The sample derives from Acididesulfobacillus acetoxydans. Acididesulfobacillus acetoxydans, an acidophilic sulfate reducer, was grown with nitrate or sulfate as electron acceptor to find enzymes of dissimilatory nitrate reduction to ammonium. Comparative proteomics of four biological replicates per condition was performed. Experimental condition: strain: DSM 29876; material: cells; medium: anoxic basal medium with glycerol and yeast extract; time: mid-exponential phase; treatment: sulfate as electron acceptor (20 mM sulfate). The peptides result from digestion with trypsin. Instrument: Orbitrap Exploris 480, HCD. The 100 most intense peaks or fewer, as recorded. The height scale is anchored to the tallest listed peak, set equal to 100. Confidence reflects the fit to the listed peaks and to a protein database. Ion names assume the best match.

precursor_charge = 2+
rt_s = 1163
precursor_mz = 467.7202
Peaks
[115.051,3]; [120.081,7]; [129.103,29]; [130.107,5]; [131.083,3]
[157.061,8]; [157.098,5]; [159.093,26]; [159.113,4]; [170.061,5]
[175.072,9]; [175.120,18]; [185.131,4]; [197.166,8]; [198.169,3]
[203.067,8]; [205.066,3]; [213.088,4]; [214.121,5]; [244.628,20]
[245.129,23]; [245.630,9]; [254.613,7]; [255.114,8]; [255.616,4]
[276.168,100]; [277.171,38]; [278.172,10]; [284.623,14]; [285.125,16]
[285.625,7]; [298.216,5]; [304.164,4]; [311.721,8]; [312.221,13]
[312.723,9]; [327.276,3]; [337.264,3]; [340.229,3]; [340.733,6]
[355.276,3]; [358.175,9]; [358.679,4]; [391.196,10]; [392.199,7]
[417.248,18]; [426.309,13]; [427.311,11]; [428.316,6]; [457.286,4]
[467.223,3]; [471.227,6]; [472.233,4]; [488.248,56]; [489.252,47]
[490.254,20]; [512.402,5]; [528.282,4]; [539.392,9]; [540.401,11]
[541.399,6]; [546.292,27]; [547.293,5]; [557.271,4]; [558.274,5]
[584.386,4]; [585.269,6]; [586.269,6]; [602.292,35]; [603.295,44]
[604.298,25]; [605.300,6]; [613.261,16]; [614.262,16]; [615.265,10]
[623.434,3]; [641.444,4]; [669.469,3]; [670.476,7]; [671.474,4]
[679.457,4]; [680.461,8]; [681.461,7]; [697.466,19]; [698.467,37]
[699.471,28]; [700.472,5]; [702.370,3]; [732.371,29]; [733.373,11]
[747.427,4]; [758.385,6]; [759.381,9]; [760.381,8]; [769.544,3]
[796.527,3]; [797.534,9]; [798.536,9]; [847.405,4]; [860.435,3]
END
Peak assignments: W immonium (159.093), a2 (175.072), y1 (175.120), b2 (203.067), y2 (304.164), y5-NH3++ (358.175), y5-NH3++ isotope (358.679), y3 (417.248), y4-H2O (528.282), y4 (546.292), y4 isotope (547.293), b5-H2O (613.261), y5 (732.371), y5 isotope (733.373), y6 (847.405)
Putative peptide: SDWELER
Match confidence: 99%
Chemical formula: C40H59N11O15
Explained intensity: 16%
Measured neutral mass: 933.426 Da
Likely also present: KILALTGVNPDTR (3+), giving y2 (276.168), y3 (391.196), b4 (426.309), y4 (488.248), b5 (539.392), y5 (602.292), b7 (697.466), y7 (758.385)